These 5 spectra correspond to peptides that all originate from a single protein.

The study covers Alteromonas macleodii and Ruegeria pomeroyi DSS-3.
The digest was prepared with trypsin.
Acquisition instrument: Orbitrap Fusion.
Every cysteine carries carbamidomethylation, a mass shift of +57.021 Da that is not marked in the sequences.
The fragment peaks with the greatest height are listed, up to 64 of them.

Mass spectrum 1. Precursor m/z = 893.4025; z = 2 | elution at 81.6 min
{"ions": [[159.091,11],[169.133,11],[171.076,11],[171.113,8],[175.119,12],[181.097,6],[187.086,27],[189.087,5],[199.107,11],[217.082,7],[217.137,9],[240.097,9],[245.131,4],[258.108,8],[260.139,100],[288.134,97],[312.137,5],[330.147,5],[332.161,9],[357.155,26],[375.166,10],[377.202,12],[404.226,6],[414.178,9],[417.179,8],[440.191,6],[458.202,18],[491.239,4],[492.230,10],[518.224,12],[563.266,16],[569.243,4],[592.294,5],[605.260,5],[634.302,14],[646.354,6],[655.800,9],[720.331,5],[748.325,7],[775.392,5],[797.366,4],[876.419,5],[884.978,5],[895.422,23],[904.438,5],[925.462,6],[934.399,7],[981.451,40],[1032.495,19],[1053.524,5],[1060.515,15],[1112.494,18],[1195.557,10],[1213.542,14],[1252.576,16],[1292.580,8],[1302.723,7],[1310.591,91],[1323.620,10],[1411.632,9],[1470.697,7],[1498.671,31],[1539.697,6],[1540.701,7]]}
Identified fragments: y3 +TEK (377.202); y4 +D (492.230); y5 +A (563.266); y6 +A (634.302); y7 +Y (797.366); y9 +SP (981.451); y10 +M (1112.494); y11 +T (1213.542); y12 +P (1310.591); y12²⁺ (655.800); y13 +T (1411.632); y14 +S (1498.671); b2 +TW (288.134); b3 +S (375.166); y12-H2O (1292.580); b3-H2O (357.155); b4-H2O (458.202); a2 (260.139); ST-H2O internal (171.076); TP-CO internal (171.113); TP-H2O internal (181.097); ST internal (189.087); TP internal (199.107); DT internal (217.082); AAD internal (258.108); PTM-H2O internal (312.137); PTM internal (330.147); PYA internal (332.161); PTMS internal (417.179); PYAAD internal (518.224); Imm-W (159.091)
Sequences that fit: {"TWSTPTMSPYAADTEK": 0.99}

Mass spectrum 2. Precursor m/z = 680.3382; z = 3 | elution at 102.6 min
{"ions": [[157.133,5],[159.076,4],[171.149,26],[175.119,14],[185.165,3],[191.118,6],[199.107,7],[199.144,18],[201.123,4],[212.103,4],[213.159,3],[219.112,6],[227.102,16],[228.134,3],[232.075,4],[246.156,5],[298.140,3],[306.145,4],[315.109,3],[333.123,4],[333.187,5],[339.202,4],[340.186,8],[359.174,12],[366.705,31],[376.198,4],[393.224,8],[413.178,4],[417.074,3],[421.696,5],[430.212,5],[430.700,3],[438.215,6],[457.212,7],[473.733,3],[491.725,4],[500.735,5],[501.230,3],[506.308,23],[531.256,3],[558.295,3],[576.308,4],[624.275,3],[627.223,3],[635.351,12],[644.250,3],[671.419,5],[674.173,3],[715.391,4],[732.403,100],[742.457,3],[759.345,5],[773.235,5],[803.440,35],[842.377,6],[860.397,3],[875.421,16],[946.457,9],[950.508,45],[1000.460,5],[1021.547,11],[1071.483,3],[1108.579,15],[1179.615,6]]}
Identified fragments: y1 +R (175.119); y2 +A (246.156); y3 +F (393.224); y4 +I (506.308); y5 +E (635.351); y6 +P (732.403); y6²⁺ (366.705); y7 +A (803.440); y8 +F (950.508); y9 +A (1021.547); y10 +S (1108.579); y11 +A (1179.615); b2 +VV (199.144); b3 +C (359.174); b4 +A (430.212); b5 +T (531.256); b8 +GNG (759.345); b9 +T (860.397); y3-NH3 (376.198); b9-H2O (842.377); b11-H2O (1000.460); b12-H2O (1071.483); a2 (171.149); TG internal (159.076); AF-CO internal (191.118); PE-CO internal (199.107); AF internal (219.112); PE internal (227.102); CA internal (232.075); APE internal (298.140); SAF internal (306.145); CAT-H2O internal (315.109); CAT internal (333.123); PEI internal (340.186); PEIFA internal (558.295)
Sequences that fit: {"VVCATGNGTASAFAPEIFAR": 0.99}

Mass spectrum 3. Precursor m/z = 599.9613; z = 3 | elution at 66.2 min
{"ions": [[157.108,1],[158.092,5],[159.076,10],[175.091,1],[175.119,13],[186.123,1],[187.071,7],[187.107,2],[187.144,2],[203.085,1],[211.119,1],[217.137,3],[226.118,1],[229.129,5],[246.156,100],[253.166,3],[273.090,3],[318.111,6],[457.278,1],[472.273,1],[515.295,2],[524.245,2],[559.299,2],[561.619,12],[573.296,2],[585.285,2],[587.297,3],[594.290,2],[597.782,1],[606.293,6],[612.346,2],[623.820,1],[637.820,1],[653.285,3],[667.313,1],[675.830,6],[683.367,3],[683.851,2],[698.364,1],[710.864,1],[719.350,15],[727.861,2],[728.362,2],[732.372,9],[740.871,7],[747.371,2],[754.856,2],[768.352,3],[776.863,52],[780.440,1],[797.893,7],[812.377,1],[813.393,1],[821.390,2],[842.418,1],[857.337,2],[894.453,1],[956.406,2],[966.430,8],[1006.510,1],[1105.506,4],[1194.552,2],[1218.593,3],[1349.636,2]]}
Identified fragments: y1 +R (175.119); y2 +A (246.156); y4 +YD (524.245); y5 +E (653.285); y10²⁺ (606.293); y14³⁺ (561.619); b2 +DA (187.071); b3 +M (318.111); b5 +IR (587.297); b8 +PTG (842.418); b10²⁺ +FR (573.296); b11²⁺ +E (637.820); b12²⁺ +Y (719.350); b13²⁺ +D (776.863); b14²⁺ +A (812.377); y1-H2O (157.108); y1-NH3 (158.092); y2-NH3 (229.129); y10-NH3 (1194.552); y10-NH3²⁺ (597.782); y11-NH3²⁺ (675.830); y12-NH3²⁺ (732.372); y13-NH3²⁺ (797.893); b13-NH3²⁺ (768.352); a2 (159.076); a5 (559.299); parent-NH3³⁺ (594.290); AM-CO internal (175.091); AM internal (203.085); AMIR internal (472.273)
Sequences that fit: {"DAMIRPTGFREYDAR": 0.99}

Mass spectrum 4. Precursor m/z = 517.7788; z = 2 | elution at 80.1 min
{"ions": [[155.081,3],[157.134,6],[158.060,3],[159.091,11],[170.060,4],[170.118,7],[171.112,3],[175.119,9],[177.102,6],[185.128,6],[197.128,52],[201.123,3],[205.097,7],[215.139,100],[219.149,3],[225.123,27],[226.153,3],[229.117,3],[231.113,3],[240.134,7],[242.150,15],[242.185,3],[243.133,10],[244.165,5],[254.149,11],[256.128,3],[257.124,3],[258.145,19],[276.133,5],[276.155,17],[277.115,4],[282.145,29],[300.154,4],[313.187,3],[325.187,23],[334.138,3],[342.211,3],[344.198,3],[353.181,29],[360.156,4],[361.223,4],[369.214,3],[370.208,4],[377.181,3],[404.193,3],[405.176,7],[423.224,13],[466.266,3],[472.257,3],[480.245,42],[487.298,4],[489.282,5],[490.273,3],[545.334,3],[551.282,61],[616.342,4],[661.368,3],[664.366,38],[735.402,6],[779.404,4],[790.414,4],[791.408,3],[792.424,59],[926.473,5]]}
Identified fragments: y2 +EK (276.155); y3 +F (423.224); y4 +G (480.245); y5 +A (551.282); y6 +L (664.366); y7 +A (735.402); y8 +G (792.424); b2 +EI (243.133); b3 +G (300.154); y2-H2O (258.145); b2-H2O (225.123); b3-H2O (282.145); b4-H2O (353.181); b5-H2O (466.266); a2 (215.139); AL-CO internal (157.134); IG internal (171.112); GF-CO internal (177.102); AL internal (185.128); GF internal (205.097); IGA internal (242.150); AGF internal (276.133); FE internal (277.115); GALA internal (313.187); GFE internal (334.138); AGFE internal (405.176)
Sequences that fit: {"EIGALAGFEK": 0.99}

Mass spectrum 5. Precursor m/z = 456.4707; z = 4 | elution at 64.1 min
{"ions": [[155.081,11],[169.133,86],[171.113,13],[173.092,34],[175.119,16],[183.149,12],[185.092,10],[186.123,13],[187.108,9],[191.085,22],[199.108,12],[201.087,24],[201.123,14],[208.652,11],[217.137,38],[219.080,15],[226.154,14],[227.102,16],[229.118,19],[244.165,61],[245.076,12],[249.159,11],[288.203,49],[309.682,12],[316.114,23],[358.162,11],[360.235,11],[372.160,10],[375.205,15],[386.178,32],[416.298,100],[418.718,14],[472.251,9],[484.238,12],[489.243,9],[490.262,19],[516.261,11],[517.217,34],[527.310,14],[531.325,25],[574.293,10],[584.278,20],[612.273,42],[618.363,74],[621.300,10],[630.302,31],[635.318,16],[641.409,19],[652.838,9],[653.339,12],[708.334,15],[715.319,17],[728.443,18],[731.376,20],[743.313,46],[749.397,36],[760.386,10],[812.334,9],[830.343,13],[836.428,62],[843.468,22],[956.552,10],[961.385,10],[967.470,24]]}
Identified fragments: y3 +LRK (416.298); y3²⁺ (208.652); y4 +D (531.325); y5 +S (618.363); y5²⁺ (309.682); y6 +M (749.397); y6²⁺ (375.205); y7 +S (836.428); y7²⁺ (418.718); y8 +M (967.470); y8²⁺ (484.238); b4 (516.261); b5 +N (630.302); a2 (217.137); DRN internal (386.178); SDLR internal (472.251); MDRN internal (517.217)
Sequences that fit: {"LMDRNPEMSMSDLRK": 0.99}

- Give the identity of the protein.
  Phosphomannomutase/phosphoglucomutase (algC, Q5LUV6, Ruegeria pomeroyi).

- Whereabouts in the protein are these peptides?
  DAMIRPTGFREYDAR (18-32), VVCATGNGTASAFAPEIFAR (191-210), EIGALAGFEK (335-344), LMDRNPEMSMSDLRK (371-385), TWSTPTMSPYAADTEK (390-405).

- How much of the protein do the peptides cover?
  Sequence coverage: 76/498 residues, 15%.